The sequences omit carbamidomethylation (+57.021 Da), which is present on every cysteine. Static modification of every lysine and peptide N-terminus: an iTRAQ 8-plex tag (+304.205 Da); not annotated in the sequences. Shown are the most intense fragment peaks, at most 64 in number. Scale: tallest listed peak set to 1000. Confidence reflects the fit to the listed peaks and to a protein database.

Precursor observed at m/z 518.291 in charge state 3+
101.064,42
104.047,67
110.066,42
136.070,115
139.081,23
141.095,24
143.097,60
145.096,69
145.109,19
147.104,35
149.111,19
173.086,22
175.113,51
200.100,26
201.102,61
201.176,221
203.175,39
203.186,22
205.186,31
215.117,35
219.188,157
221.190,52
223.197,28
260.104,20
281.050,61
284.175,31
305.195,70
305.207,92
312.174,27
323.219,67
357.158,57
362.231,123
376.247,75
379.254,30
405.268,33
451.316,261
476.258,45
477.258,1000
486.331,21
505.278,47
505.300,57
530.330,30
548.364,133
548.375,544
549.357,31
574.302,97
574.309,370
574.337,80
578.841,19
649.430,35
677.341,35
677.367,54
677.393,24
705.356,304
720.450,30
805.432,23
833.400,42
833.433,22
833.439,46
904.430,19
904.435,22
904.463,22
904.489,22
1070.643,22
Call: GDPMQATPK
Conf.: 0.99
Other contenders: none found
Mods: only the fixed ones; Formula: C53[13C]14H113N17[15N]2O20S; Share of listed intensity explained: 52%; Bond coverage: 8 of 8; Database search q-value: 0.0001; From protein: Tyrosinase copper-binding domain-containing protein (Ahy_A03g011642, A0A445DRB1); Protein positions: 497-505; Order not shown by the fragments: none
Peaks accounted for: 451.316 is y1, 548.375 is y2, 649.430 is y3, 720.450 is y4, 362.231 is b1, 477.258 is b2, 574.309 is b3, 705.356 is b4, 833.400 is b5, 904.463 is b6, 260.104 is MQ internal, 357.158 is PMQ internal

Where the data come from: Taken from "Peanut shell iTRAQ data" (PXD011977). Sample: Arachis hypogaea. Experimental condition: run type: fraction series; material: shell; extract: high-pH reversed-phase peptide fraction; itraq channels: mixed treatment conditions. Proteins were digested with trypsin. The instrument was TripleTOF 5600.